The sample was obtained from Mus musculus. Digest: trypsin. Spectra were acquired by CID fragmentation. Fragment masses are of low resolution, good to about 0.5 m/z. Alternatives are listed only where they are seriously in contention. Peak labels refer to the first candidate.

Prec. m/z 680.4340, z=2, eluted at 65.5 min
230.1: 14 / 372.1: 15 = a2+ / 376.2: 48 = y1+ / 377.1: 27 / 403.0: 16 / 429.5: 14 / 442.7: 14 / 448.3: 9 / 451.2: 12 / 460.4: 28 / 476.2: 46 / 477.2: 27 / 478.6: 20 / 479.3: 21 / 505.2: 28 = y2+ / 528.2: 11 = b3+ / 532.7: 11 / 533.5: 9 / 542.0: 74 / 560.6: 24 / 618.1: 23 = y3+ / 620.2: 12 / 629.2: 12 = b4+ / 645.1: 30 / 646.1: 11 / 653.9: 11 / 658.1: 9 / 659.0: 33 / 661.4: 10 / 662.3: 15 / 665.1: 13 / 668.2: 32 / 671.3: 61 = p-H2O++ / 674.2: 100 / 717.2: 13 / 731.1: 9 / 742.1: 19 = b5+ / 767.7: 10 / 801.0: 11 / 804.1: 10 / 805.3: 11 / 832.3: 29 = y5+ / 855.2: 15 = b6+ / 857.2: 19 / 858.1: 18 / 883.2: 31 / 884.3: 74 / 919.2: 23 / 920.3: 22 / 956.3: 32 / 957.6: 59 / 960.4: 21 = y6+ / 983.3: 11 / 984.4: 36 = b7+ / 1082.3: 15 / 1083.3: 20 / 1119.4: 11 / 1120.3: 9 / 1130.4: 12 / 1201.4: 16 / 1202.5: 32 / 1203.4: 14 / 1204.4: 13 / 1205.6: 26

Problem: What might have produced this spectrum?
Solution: [+229.1629]-GIQTLLEK[+229.1629]
Confidence in the match: 99%